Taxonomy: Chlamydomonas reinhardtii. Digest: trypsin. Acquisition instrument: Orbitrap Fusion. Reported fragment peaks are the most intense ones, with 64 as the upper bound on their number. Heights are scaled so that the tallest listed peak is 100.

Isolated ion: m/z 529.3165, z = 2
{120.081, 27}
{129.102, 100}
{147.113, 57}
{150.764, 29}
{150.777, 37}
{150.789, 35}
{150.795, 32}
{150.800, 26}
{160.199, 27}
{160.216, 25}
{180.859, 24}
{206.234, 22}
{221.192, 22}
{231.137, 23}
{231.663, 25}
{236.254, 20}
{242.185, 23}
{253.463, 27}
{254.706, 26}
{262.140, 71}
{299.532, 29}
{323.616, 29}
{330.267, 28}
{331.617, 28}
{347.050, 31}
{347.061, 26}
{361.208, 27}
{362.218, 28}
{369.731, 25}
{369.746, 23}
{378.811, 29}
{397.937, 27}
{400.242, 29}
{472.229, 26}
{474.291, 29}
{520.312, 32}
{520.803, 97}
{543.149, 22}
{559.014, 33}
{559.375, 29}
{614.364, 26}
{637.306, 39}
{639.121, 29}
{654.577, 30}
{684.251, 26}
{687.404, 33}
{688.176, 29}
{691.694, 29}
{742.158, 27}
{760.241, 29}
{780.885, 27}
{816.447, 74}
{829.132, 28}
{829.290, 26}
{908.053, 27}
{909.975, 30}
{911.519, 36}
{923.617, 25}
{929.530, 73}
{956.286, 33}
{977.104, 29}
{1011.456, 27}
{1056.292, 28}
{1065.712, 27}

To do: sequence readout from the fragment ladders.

Precursor record: m/z 529.3165 | charge 2+ | neutral mass 1056.618 Da.

We read the y series from the C-terminus, starting from water plus a proton (19.018):
y1 147.113: +128.095 = K
y2 262.140: +115.027 = D
y3 361.208: +99.068 = V
y4 474.291: +113.083 = L/I
y6 687.404: +213.113 = a gap that may be G + R, or N + V (this step gives no order)
y7 816.447: +129.043 = E
y8 929.530: +113.083 = L/I
Mass difference, last y ion to MH+: 128.10 = K

Beginning at a proton (1.007), read the b ions from the N-terminus:
b2 242.185: +241.178 = a gap that may be K + L/I (this step gives no order)
b(n) 911.519: +669.334 = a gap, left open
From the final b ion to the full peptide (MH+, water subtracted): 128.10 = K

Together the steps give KLE{213.113}LVDK, with each open stretch written as its mass. L stands for leucine or isoleucine, which have the same mass.

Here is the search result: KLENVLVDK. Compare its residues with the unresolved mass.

213.113 Da is NV, whose residues add up to 213.111.
Whole peptide: calculated 1056.618 Da, measured 1056.618.

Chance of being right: 0.99
Peaks accounted for: 147.113 y1, 262.140 y2, 361.208 y3, 474.291 y4, 687.404 y6, 816.447 y7, 929.530 y8, 242.185 b2, 911.519 b8, 129.102 y1-H2O, 520.312 precursor-H2O++, 520.803 precursor-NH3++